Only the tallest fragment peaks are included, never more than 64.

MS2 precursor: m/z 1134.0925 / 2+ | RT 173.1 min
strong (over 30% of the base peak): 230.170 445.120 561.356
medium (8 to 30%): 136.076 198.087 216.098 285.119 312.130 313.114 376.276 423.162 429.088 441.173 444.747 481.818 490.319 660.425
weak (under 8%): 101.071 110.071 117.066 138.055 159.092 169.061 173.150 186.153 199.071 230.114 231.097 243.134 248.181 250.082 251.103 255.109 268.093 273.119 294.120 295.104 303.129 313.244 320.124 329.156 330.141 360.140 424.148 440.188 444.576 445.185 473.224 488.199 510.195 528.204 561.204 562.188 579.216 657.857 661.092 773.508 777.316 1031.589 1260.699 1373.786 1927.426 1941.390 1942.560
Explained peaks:
* 101.07 = a1
* 136.08 = imm Y
* 169.06 = b2-NH3
* 230.17 = whole tag
* 255.11 = internal GSQ-H2O
* 273.12 = internal GSQ
* 285.12 = internal SQS-H2O
* 303.13 = internal SQS
* 312.13 = b4-H2O
* 313.11 = b4-NH3
* 330.14 = b4
* 360.14 = internal TEE
* 376.28 = y1
* 440.19 = b5-H2O
* 441.17 = b5-NH3
* 473.22 = internal TEEL
* 488.20 = internal QTEE
* 490.32 = y2
* 528.20 = b6-NH3
* 561.36 = y3
* 660.43 = y4
* 773.51 = y5
* 777.32 = b8-H2O
* 1031.59 = y7
* 1260.70 = y9
* 1373.79 = y10
ID: QGGSQSSYVLQTEELVANK[TMT6plex]
ID confidence: 98%
Alternative assignments: none
Molecular formula: C94[13C]4H160N25[15N]O35
Monoisotopic mass: 2266.1644 Da
Share of listed intensity explained: 49%
Stretches of unproven order: Q1-S4, Q5-V9, Q11-T12

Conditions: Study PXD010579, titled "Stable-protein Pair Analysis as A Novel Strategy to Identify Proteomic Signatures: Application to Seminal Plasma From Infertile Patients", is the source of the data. The sample was sourced from Homo sapiens. The digesting enzyme was trypsin. MS2 spectra: HCD, acquired on LTQ Orbitrap Velos.